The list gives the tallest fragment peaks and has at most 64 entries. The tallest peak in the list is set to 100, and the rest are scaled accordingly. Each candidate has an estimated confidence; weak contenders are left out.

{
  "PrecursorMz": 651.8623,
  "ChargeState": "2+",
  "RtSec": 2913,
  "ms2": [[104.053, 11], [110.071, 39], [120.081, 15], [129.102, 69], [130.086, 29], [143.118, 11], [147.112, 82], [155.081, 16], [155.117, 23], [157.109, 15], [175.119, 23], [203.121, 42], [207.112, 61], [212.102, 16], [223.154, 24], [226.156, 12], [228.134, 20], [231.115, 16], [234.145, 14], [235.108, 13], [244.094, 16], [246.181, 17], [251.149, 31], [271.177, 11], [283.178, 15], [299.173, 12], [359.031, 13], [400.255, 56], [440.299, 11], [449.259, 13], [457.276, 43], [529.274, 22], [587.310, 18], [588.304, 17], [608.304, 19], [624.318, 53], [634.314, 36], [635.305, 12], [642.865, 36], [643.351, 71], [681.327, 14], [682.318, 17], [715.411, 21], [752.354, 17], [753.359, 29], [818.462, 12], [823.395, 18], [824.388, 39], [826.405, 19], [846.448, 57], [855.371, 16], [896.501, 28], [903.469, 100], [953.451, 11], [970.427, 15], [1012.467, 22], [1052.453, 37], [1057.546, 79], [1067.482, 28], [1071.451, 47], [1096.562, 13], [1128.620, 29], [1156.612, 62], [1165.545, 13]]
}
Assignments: [(104.053, "Imm-M"), (129.102, "y1-18"), (130.086, "y1-17"), (147.112, "y1"), (155.081, "int(GP)"), (212.102, "int(GPG)"), (246.181, "y2"), (299.173, "b6-17(2+)"), (400.255, "y4"), (440.299, "b4"), (457.276, "y5"), (529.274, "b11(2+)"), (643.351, "parent-17(2+)"), (715.411, "b7"), (846.448, "b8"), (903.469, "b9"), (1057.546, "b11"), (1128.620, "a12"), (1156.612, "b12")]
Assignment: RVAISSTMGPGVK
Conf.: 99%
Other possibilities: none
Mods: none
Molecular formula: C55H99N17O17S
Error: -1.9 ppm
Neutral mass: 1301.710 Da

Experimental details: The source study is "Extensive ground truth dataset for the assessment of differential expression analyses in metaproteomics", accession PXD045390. The peptides come from proteins digested with trypsin. MS/MS on Orbitrap Exploris 480, fragmentation by HCD.